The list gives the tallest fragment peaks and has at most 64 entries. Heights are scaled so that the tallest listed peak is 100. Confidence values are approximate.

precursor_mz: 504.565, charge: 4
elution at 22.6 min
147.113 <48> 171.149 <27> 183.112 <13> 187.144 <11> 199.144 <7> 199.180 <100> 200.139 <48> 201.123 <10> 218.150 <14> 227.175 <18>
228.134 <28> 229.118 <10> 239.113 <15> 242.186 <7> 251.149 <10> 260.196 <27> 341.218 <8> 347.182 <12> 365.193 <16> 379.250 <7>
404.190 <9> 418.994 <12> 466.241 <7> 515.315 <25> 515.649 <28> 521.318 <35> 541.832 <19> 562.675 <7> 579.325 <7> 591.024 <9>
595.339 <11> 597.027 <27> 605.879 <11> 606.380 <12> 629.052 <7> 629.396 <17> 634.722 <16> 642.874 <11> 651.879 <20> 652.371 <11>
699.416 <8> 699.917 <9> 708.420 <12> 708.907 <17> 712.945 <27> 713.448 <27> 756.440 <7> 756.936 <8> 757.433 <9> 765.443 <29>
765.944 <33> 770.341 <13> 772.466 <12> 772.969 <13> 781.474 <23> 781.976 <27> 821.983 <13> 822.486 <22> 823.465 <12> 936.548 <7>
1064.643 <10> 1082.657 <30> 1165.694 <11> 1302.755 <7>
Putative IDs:
- LINIHTIKPIDRDIIIK - 99%
Mods: none
Chemical formula: C93H163N25O24
Calculated mass: 2014.2303 Da
Intensity explained: 71%
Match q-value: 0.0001
Taxon: Acetivibrio thermocellus
Observed mass: 2014.231 Da
Interpreted peaks: 147.11 y(1), 187.14 y(3)++, 199.18 a(2), 200.14 IN-CO internal, 201.12 ID-CO internal, 227.18 b(2), 228.13 IN internal, 229.12 ID internal, 239.11 HT internal, 242.19 y(2)-H2O, 251.15 IH internal, 260.20 y(2), 341.22 b(3), 365.19 NIH internal, 379.25 y(6)++, 466.24 NIHT internal, 521.32 y(13)+++, 541.83 y(9)++, 597.03 y(15)+++, 605.88 y(10)++, 606.38 y(10)++ isotope, 634.72 y(16)+++, 699.42 b(12)-NH3++, 699.92 b(12)-NH3++ isotope, 712.95 y(12)++, 713.45 y(12)++ isotope, 756.44 b(13)-H2O++, 756.94 b(13)-NH3++, 757.43 b(13)-NH3++ isotope, 765.44 b(13)++, 765.94 b(13)++ isotope, 772.47 y(13)-H2O++, 772.97 y(13)-NH3++, 781.47 y(13)++, 781.98 y(13)++ isotope, 821.98 b(14)++, 822.49 b(14)++ isotope, 1064.64 y(9)-H2O, 1082.66 y(9)

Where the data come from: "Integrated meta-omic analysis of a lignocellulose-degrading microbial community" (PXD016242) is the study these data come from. Sample details: organism: SEM1b microbial consortium (Ruminiclostridium thermocellum, Coprothermobacter proteolyticus, Methanothermobacter thermautotrophicus and others); material: cells from culture; medium: spruce cellulose medium; time: 13 h. Digestion of the proteins employed trypsin. These are HCD spectra acquired on Q Exactive.